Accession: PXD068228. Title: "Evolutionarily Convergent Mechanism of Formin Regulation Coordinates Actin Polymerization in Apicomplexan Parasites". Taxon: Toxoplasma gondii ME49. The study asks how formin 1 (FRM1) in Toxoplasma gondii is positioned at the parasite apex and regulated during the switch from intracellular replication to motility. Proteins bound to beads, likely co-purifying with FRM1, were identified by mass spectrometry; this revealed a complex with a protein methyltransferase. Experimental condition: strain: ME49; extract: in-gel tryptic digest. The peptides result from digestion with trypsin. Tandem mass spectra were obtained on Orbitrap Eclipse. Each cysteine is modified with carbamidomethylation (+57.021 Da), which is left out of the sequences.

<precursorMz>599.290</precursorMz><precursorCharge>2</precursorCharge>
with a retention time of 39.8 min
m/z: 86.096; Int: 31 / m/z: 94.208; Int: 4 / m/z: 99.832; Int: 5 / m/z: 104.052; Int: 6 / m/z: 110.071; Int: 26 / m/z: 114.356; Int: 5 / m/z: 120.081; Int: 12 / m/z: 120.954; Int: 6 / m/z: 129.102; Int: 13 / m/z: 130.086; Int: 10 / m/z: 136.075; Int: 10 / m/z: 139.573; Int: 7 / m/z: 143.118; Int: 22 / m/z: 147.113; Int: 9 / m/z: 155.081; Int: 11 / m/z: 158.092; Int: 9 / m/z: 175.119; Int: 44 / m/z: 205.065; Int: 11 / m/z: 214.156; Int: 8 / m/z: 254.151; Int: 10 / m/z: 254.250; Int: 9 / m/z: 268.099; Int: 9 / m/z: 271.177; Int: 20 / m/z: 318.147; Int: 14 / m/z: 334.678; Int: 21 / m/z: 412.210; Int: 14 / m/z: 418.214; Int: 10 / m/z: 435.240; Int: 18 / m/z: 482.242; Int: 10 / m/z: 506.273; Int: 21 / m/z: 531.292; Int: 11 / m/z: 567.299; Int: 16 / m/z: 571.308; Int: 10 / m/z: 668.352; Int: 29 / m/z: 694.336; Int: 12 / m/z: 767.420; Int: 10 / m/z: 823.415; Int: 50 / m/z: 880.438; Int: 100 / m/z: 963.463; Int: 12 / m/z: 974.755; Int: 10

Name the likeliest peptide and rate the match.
{"GLM(ox)GPGYAPYR": "99%"}

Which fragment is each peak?
y1: 175.119
y3: 435.240
y4: 506.273
y7: 823.415
y7(2+): 412.210
y8: 880.438
b3: 318.147
y1-NH3: 158.092
y3-NH3: 418.214
b3-CH4SO: 254.151
a2: 143.118
int. GP: 155.081
int. M(ox)G: 205.065
L/I immonium: 86.096
M immonium: 104.052
Y immonium: 136.075

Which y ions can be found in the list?
y1, y3, y4, y7 and y8.

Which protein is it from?
5'-3' exoribonuclease, putative (TGME49_305780, S8EYJ2), residues 1175 to 1185.

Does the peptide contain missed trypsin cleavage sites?
No missed cleavages.